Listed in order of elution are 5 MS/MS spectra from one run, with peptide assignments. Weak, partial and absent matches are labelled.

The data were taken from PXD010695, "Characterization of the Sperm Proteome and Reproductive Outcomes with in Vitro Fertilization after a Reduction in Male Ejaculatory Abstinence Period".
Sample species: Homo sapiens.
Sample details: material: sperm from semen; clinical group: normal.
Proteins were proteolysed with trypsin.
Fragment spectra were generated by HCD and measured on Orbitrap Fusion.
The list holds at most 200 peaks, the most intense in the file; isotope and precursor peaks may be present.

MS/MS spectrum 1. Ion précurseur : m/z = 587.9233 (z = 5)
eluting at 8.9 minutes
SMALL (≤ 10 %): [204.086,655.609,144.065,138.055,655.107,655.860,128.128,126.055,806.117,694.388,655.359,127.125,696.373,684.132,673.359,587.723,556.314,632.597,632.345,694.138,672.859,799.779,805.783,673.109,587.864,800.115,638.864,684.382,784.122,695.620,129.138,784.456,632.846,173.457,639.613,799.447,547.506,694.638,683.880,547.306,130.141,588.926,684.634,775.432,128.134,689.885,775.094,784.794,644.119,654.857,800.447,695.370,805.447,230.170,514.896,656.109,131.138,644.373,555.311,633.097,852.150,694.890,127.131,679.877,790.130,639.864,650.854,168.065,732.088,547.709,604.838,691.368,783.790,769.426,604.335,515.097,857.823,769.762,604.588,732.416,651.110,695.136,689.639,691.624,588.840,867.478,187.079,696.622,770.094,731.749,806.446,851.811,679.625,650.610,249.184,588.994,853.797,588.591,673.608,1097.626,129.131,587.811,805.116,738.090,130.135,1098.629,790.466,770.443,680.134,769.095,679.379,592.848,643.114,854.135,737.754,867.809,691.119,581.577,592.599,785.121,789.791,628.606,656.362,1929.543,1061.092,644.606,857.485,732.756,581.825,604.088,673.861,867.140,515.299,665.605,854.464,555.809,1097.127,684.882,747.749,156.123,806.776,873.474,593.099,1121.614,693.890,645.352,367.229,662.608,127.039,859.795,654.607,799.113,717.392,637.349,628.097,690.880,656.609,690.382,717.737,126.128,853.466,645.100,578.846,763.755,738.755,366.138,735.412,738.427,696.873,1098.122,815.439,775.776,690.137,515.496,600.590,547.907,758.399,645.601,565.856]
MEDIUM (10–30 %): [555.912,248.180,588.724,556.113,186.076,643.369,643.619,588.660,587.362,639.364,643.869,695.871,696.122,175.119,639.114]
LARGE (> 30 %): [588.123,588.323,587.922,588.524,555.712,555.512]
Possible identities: unidentified
Observed mass: 2934.580 Da

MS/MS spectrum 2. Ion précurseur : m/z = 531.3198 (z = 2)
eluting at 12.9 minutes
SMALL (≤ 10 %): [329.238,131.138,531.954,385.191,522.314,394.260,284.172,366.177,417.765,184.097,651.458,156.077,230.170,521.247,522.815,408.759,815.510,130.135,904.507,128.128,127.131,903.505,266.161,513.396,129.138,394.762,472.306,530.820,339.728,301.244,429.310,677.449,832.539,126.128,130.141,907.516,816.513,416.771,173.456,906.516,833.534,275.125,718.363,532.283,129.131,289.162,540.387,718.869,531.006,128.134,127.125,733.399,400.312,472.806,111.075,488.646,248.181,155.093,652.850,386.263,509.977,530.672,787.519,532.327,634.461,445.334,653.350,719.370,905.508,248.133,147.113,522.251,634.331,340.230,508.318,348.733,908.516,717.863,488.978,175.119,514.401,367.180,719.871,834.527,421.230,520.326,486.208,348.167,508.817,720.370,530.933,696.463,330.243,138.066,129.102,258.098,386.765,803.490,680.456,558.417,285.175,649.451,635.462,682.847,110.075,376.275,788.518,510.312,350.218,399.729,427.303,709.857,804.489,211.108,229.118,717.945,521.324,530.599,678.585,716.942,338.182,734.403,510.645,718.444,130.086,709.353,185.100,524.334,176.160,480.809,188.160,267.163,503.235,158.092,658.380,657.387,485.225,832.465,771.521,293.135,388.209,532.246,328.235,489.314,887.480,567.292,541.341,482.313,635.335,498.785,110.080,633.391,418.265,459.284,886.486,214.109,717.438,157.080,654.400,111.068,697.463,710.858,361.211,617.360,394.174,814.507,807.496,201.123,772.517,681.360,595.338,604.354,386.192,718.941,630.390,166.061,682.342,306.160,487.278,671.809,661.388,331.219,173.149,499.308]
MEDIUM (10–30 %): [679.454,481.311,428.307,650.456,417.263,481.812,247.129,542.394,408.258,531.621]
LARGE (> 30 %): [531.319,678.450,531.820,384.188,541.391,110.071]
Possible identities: unidentified
Observed mass: 1060.625 Da

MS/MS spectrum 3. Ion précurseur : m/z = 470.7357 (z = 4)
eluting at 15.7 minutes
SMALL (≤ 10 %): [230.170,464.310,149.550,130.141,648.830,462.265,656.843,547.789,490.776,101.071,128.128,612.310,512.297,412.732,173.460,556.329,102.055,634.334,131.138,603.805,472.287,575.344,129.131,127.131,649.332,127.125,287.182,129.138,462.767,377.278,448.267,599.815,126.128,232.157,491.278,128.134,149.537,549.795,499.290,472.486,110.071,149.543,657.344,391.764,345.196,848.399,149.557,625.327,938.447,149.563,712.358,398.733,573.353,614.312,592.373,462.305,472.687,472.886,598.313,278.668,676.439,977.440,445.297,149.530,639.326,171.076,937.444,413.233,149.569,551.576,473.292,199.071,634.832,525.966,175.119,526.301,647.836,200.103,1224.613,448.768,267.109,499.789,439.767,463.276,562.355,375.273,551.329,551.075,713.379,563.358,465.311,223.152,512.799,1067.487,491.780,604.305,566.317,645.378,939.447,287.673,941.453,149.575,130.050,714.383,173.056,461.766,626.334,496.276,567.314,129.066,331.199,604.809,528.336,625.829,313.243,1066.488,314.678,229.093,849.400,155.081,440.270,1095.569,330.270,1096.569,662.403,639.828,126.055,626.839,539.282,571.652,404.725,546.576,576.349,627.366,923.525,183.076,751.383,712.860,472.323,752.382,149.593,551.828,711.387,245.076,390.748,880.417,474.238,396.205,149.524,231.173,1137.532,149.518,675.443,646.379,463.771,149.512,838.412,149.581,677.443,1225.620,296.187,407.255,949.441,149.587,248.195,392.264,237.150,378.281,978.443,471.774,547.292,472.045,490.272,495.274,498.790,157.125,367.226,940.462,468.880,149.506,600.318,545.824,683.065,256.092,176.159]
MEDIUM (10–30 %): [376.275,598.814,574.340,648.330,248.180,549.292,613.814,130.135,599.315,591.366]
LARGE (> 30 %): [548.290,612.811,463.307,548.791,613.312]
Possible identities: no reliable match
Observed mass: 1878.914 Da

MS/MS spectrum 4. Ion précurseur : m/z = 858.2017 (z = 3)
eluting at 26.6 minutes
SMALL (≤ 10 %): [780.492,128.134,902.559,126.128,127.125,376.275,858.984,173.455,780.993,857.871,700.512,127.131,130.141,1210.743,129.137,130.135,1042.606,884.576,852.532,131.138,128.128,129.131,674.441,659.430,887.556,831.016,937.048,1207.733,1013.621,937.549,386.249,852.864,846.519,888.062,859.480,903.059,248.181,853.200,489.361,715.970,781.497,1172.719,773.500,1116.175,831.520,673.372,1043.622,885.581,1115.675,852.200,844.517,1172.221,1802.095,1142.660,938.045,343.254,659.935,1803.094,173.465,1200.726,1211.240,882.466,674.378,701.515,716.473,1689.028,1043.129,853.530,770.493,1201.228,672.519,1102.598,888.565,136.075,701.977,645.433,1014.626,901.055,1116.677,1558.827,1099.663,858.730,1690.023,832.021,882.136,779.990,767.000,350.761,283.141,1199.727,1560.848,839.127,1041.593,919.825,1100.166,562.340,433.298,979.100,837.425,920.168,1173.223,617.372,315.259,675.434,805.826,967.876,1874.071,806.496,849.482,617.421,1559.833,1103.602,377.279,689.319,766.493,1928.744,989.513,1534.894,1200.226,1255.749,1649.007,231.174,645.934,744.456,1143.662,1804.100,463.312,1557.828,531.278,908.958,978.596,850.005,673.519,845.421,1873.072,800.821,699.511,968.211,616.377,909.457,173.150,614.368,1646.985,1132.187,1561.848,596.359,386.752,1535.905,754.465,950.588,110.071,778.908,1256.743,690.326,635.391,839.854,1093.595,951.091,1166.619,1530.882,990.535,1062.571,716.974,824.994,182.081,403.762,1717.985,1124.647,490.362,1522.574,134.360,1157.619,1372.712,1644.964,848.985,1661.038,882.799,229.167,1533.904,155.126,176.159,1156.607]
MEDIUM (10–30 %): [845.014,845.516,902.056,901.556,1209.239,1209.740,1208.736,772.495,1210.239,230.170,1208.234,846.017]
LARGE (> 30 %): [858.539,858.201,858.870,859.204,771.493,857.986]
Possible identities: unidentified
Observed mass: 2571.583 Da

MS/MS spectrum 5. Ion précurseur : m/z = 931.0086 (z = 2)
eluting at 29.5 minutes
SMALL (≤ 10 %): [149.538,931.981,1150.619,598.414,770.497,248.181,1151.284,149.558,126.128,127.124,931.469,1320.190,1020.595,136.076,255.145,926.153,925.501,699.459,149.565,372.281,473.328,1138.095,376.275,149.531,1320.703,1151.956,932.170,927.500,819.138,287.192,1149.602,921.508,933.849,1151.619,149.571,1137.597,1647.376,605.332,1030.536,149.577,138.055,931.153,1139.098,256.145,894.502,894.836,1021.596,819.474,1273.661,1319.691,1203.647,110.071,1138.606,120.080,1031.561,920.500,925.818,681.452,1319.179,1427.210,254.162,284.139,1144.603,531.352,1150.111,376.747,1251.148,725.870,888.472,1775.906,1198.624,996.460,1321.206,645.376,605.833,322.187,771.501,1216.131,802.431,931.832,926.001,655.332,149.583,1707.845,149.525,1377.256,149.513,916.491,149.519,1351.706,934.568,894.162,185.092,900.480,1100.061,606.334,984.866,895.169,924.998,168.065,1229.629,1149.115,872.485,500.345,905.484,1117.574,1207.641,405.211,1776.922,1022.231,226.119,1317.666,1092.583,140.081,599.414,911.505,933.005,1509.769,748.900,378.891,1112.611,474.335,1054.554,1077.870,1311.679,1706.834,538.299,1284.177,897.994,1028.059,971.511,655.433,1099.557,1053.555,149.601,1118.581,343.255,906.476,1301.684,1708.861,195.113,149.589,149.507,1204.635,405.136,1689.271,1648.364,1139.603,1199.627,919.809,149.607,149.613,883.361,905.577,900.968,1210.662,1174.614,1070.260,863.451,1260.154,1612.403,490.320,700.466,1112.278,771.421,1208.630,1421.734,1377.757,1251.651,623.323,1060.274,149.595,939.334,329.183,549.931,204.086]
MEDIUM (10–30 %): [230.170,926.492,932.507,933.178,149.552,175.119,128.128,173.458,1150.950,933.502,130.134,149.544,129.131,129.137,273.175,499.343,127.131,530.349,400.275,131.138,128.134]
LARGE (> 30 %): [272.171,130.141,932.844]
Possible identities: unassigned
Observed mass: 1860.003 Da